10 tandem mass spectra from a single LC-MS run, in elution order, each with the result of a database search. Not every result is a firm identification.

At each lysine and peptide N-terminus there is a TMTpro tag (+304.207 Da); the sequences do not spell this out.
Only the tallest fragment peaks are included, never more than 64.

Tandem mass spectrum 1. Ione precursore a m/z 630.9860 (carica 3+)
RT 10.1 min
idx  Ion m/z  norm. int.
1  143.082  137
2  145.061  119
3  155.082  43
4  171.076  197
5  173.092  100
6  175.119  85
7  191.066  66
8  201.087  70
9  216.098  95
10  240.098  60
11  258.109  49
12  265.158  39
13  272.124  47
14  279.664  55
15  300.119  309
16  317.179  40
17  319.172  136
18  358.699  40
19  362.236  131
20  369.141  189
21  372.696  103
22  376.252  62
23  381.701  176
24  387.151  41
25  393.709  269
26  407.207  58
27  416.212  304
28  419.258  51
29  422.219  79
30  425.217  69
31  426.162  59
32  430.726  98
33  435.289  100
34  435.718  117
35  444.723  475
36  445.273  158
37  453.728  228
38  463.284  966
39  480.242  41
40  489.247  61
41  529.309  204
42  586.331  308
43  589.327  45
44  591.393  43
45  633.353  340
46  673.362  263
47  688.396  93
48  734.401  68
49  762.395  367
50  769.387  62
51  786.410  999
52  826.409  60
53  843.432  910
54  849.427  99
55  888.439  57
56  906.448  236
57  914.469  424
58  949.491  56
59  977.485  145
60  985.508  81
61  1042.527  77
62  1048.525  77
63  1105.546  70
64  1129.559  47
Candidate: GTP[Oxidation]GESGAAGP[Oxidation]SGPIGSR
How sure: 75%
Explained peaks: 143.082 int. AA | 145.061 int. SG | 155.082 int. GP | 171.076 int. P[Oxidation]G | 173.092 int. P[Oxidation]S-28 | 175.119 y1 | 201.087 int. P[Oxidation]S | 216.098 int. SGA | 240.098 int. GP[Oxidation]S-18 | 258.109 int. GP[Oxidation]S | 265.158 y5(2+) | 272.124 int. TP[Oxidation]G | 300.119 int. P[Oxidation]GE | 319.172 y3 | 362.236 b1 | 387.151 int. P[Oxidation]GES | 393.709 y8(2+) | 422.219 y9(2+) | 435.289 a2 | 445.273 b2-18 | 463.284 b2 | 529.309 y5 | 586.331 y6 | 633.353 b4 | 673.362 y7 | 734.401 a5 | 762.395 b5 | 769.387 y8-17 | 786.410 y8 | 826.409 y9-17 | 843.432 y9 | 849.427 b6 | 888.439 b7-18 | 906.448 b7 | 914.469 y10 | 949.491 a8 | 977.485 b8 | 985.508 y11 | 1042.527 y12 | 1048.525 b9 | 1105.546 b10 | 1129.559 y13

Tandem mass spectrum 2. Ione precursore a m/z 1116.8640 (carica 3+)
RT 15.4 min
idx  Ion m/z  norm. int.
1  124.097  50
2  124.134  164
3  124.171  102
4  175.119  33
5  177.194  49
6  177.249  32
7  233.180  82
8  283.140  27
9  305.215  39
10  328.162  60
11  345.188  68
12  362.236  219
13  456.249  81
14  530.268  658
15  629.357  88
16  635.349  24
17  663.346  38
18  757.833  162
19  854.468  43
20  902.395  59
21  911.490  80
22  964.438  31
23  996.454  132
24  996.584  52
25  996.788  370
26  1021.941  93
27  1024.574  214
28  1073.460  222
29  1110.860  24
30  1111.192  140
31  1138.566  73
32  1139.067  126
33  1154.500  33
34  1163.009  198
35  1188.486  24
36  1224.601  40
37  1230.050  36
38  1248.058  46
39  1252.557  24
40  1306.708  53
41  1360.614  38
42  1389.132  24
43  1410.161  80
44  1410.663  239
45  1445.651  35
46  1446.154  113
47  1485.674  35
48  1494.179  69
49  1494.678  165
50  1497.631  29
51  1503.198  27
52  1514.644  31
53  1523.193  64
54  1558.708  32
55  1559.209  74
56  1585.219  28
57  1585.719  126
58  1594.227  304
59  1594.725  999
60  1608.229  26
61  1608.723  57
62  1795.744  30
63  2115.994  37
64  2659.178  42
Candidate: GPP[Oxidation]GPQGLPGQP[Oxidation]GTAGEP[Oxidation]GRDGNP[Oxidation]GSDGQP[Oxidation]GR
How sure: 70%
Explained peaks: 175.119 y1 | 283.140 int. GPQ | 305.215 cleaved tag | 328.162 y3-17 | 345.188 y3 | 362.236 b1 | 530.268 y5 | 629.357 b4 | 757.833 y15(2+) | 854.468 b6 | 902.395 y9 | 911.490 b7 | 996.454 y31(3+) | 996.584 a8 | 996.788 y31(3+) M+1 | 1021.941 y21(2+) | 1024.574 b8 | 1073.460 y11 | 1110.860 precursor-18(3+) | 1111.192 precursor-17(3+) | 1138.566 b21(2+) | 1139.067 b21(2+) M+1 | 1154.500 y24-17(2+) | 1163.009 y24(2+) | 1188.486 y12 | 1248.058 y26(2+) | 1306.708 b11 | 1360.614 y28(2+) | 1389.132 y29(2+) | 1410.161 b27(2+) | 1410.663 b27(2+) M+1 | 1445.651 y30(2+) | 1446.154 y30(2+) M+1 | 1485.674 y31-17(2+) | 1494.179 y31(2+) | 1494.678 y31(2+) M+1 | 1497.631 y15-17 | 1514.644 y15

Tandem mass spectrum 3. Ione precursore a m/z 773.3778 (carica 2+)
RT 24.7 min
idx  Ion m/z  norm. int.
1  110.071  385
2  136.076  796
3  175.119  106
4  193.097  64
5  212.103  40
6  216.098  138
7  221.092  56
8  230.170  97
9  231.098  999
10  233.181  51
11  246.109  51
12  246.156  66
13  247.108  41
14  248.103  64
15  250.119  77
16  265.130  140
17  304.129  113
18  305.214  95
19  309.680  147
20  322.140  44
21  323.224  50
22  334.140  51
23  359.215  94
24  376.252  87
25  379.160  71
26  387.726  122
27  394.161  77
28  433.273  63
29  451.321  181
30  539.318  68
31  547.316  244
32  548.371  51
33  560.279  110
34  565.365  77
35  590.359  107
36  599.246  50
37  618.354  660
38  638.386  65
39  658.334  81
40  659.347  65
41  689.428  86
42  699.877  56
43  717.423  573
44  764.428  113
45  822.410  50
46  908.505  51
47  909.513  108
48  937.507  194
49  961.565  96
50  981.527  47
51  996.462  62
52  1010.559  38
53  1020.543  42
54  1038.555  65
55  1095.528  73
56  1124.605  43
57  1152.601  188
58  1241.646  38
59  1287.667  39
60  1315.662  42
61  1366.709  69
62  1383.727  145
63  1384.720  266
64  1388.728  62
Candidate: GANAVGYTNYPD
How sure: 99%
Backbone bonds with an ion: 8 of 11
Explained peaks: 136.076 immonium Y | 193.097 int. GY-28 | 216.098 int. TN | 221.092 int. GY | 231.098 y2 | 304.129 int. GYT-18 | 305.214 cleaved tag | 322.140 int. GYT | 379.160 int. YTN | 394.161 y3 | 433.273 b2 | 547.316 b3 | 590.359 a4 | 618.354 b4 | 689.428 a5 | 717.423 b5 | 909.513 a7 | 937.507 b7 | 1010.559 a8 | 1020.543 b8-18 | 1038.555 b8 | 1124.605 a9 | 1152.601 b9 | 1287.667 a10 | 1315.662 b10

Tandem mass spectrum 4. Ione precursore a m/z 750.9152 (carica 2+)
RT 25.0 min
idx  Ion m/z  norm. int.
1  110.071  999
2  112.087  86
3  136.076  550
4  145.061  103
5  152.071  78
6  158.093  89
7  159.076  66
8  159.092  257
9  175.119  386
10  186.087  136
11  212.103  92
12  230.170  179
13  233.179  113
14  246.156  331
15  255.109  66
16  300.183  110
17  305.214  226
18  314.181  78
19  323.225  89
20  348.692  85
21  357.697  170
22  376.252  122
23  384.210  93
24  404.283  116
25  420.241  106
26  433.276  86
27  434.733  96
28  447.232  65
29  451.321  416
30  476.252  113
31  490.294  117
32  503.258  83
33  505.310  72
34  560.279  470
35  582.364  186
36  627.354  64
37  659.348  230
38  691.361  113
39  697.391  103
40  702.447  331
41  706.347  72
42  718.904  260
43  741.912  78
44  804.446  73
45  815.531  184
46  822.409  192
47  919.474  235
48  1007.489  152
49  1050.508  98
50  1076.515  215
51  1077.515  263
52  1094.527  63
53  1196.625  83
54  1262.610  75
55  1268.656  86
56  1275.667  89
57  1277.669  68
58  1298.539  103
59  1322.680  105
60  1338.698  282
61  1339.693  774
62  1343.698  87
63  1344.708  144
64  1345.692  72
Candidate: QQ[Deamidated]EIDMK
How sure: 65%
Explained peaks: 305.214 cleaved tag | 433.276 b1 | 451.321 y1 | 582.364 y2 | 691.361 b3 | 697.391 y3 | 741.912 precursor-18(2+) | 804.446 b4 | 919.474 b5 | 1050.508 b6

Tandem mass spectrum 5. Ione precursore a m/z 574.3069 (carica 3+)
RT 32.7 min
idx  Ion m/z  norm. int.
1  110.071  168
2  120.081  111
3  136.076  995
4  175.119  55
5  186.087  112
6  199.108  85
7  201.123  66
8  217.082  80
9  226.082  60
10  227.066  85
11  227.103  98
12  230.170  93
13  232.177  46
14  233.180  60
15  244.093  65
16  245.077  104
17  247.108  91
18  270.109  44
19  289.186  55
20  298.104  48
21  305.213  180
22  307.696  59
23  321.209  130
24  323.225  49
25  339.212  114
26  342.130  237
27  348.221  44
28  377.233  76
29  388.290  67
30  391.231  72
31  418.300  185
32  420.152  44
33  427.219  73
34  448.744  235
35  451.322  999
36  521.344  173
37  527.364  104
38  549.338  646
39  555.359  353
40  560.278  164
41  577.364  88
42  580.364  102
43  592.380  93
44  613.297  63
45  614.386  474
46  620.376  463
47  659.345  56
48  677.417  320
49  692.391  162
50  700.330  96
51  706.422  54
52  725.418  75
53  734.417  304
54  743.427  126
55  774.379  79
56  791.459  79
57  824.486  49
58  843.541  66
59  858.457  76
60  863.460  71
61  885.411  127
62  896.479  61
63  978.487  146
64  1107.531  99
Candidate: PFANEDEYK
How sure: 99%
Backbone bonds with an ion: 7 of 8
Explained peaks: 120.081 immonium F | 136.076 immonium Y | 186.087 int. AN | 217.082 int. ED-28 | 226.082 int. NE-18 | 227.066 int. ED-18 | 244.093 int. NE | 245.077 int. ED | 305.213 cleaved tag | 307.696 y2(2+) | 451.322 y1 | 521.344 a2 | 549.338 b2 | 592.380 a3 | 614.386 y2 | 620.376 b3 | 706.422 a4 | 725.418 y3-18 | 734.417 b4 | 743.427 y3 | 858.457 y4 | 863.460 b5 | 978.487 b6 | 1107.531 b7

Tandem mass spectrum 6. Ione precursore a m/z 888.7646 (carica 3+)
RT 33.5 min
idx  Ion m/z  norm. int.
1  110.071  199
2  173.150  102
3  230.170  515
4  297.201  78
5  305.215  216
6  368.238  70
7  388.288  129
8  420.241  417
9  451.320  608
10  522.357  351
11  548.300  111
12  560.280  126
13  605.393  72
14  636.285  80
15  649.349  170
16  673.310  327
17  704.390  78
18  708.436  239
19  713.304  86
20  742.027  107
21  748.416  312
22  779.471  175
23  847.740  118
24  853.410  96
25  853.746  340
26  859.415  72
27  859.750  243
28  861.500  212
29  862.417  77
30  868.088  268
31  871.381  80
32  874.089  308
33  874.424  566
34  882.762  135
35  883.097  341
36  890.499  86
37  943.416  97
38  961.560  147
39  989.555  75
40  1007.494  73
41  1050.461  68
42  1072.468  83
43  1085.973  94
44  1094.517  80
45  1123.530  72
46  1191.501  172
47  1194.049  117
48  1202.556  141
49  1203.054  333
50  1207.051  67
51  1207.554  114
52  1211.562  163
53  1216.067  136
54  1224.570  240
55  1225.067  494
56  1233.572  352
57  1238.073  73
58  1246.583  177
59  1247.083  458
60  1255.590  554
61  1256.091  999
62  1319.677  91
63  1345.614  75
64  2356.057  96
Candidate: no peptide assigned

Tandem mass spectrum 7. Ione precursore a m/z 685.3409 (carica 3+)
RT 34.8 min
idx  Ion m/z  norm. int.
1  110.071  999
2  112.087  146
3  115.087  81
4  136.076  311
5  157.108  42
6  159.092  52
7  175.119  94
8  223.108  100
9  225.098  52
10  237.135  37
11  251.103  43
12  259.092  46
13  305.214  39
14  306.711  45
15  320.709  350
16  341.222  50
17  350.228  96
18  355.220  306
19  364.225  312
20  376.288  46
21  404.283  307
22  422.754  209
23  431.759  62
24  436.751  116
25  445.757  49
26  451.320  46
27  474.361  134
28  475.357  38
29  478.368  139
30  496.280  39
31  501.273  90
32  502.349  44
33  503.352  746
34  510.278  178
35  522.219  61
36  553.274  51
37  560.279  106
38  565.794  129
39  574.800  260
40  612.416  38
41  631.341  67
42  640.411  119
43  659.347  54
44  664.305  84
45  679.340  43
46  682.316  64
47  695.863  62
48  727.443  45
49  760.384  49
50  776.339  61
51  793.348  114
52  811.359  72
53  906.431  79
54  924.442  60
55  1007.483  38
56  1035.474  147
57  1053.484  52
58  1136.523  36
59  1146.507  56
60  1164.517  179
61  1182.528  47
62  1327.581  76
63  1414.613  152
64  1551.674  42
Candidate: VVHSYEELEE[Dehydrated]NYTR
How sure: 40%
Runners-up: VVHSYE[Dehydrated]ELEENYTR (confidence 20%); VVHSYEE[Dehydrated]LEENYTR (confidence 10%); VVHSYEELEENYT[Dehydrated]R (confidence 10%)
Explained peaks for the leading candidate: 110.071 immonium H | 112.087 immonium R-17 | 136.076 immonium Y | 157.108 y1-18 | 175.119 y1 | 223.108 int. SY-28 | 225.098 int. HS | 237.135 int. VH | 251.103 int. SY | 259.092 int. EE | 305.214 cleaved tag | 320.709 b3(2+) | 355.220 b4-18(2+) | 364.225 b4(2+) | 376.288 a1 | 404.283 b1 | 436.751 b5-18(2+) | 445.757 b5(2+) | 475.357 a2 | 501.273 b6-18(2+) | 503.352 b2 | 510.278 b6(2+) | 553.274 y4 | 565.794 b7-18(2+) | 574.800 b7(2+) | 612.416 a3 | 631.341 b8(2+) | 640.411 b3 | 664.305 y5 | 679.340 precursor-18(3+) | 695.863 b9(2+) | 727.443 b4 | 776.339 y12(2+) | 793.348 y6 | 906.431 y7 | 1035.474 y8 | 1146.507 y9-18 | 1164.517 y9 | 1327.581 y10 | 1414.613 y11 | 1551.674 y12

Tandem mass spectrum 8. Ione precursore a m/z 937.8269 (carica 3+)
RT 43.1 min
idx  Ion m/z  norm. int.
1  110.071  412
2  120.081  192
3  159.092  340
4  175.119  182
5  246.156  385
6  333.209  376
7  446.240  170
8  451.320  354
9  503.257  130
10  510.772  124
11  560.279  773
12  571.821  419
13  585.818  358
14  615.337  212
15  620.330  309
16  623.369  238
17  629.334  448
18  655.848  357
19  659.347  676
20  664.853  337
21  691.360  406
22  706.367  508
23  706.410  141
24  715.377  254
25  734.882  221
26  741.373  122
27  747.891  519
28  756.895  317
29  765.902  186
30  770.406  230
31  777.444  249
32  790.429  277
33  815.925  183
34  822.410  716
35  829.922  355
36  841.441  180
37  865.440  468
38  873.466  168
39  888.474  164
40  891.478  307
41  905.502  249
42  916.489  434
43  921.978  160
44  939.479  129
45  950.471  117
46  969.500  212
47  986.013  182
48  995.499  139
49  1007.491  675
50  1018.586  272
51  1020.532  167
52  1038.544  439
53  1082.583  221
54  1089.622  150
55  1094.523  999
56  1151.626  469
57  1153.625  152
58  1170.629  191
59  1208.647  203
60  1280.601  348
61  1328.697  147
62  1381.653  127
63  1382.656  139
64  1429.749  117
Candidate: AAEDVTFIGPDTHAIQAM[Oxidation]GDK
How sure: 90%
Backbone bonds with an ion: 13 of 20
Explained peaks: 110.071 immonium H | 120.081 immonium F | 451.320 y1 | 623.369 y3 | 691.360 b4 | 706.410 y4-64 | 770.406 y4 | 777.444 y5-64 | 790.429 b5 | 822.410 y13-17(2+) | 829.922 b13(2+) | 841.441 y5 | 865.440 b14(2+) | 873.466 b6-18 | 891.478 b6 | 905.502 y6-64 | 916.489 precursor-64(3+) | 921.978 b15(2+) | 969.500 y6 | 986.013 b16(2+) | 1018.586 y7-64 | 1020.532 b7-18 | 1038.544 b7 | 1082.583 y7 | 1089.622 y8-64 | 1151.626 b8 | 1153.625 y8 | 1208.647 b9

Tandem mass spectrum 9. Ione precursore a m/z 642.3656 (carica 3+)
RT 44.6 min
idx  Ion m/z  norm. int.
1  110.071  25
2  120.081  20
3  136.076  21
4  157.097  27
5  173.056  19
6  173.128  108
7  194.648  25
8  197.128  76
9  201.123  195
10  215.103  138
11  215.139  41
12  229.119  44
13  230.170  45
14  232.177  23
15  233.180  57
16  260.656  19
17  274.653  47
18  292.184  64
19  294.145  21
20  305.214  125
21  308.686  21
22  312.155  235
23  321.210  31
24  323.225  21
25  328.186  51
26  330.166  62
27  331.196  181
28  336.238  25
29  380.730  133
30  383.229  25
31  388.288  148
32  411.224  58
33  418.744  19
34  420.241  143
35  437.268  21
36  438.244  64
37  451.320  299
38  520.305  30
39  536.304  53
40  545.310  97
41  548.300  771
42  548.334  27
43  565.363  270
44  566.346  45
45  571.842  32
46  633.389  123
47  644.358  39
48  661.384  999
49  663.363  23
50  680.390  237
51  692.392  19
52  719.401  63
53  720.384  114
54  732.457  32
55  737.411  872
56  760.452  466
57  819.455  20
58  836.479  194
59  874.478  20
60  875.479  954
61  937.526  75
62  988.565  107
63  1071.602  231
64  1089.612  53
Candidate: DQIVDLTVGN[Deamidated]NK
How sure: 70%
Runners-up: DQIVDLTVGNN[Deamidated]K (confidence 25%)
Explained peaks for the leading candidate: 157.097 int. VG | 173.056 int. GN[Deamidated] | 173.128 int. TV-28 | 197.128 int. LT-18 | 201.123 int. TV | 215.103 int. VD | 215.139 int. LT | 229.119 int. DL | 305.214 cleaved tag | 312.155 int. DLT-18 | 328.186 int. IVD | 330.166 int. DLT | 418.744 y5(2+) | 420.241 b1 | 451.320 y1 | 520.305 a2 | 548.300 b2 | 548.334 y2-17 | 565.363 y2 | 633.389 a3 | 644.358 b3-17 | 661.384 b3 | 663.363 y3-17 | 680.390 y3 | 719.401 y4-18 | 720.384 y4-17 | 732.457 a4 | 737.411 y4 | 760.452 b4 | 819.455 y5-17 | 836.479 y5 | 875.479 b5 | 937.526 y6 | 988.565 b6 | 1071.602 b7-18 | 1089.612 b7

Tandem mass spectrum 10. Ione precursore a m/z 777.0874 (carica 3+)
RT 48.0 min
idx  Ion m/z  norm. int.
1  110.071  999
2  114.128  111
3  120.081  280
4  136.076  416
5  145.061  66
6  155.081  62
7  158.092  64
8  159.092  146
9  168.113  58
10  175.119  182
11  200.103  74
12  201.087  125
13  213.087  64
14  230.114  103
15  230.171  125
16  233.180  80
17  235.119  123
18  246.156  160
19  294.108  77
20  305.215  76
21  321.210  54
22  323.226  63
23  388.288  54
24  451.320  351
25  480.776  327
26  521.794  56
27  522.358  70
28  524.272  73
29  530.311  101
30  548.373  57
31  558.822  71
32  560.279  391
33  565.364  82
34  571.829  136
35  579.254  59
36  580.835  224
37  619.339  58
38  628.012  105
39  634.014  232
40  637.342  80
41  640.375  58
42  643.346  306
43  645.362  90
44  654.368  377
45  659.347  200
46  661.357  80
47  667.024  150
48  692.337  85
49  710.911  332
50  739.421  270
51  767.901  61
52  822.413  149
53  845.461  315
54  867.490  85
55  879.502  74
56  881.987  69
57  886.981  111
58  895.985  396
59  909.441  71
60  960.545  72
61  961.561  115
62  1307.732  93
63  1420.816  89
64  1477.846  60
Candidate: RLAAEDVTFIGPDTHAIQA
How sure: 99%
Backbone bonds with an ion: 9 of 18
Explained peaks: 110.071 immonium H | 120.081 immonium F | 155.081 int. GP | 200.103 y2-18 | 201.087 y2-17 | 213.087 int. PD | 305.215 cleaved tag | 323.226 b3(2+) | 480.776 b6(2+) | 521.794 b7-17(2+) | 530.311 b7(2+) | 571.829 b8-18(2+) | 580.835 b8(2+) | 645.362 b9-18(2+) | 654.368 b9(2+) | 710.911 b10(2+) | 739.421 b11(2+) | 845.461 b13(2+) | 886.981 b14-18(2+) | 895.985 b14(2+) | 909.441 y9 | 960.545 b6 | 1307.732 b9 | 1420.816 b10 | 1477.846 b11

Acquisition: organism=Mus musculus. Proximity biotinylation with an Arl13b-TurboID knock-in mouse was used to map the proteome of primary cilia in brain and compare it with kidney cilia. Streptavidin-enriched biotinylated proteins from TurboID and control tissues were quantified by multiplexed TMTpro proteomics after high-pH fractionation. Sample details: extract: streptavidin-enriched biotinylated proteins; fraction: fraction 3. Protease: trypsin. The fragments were produced by HCD.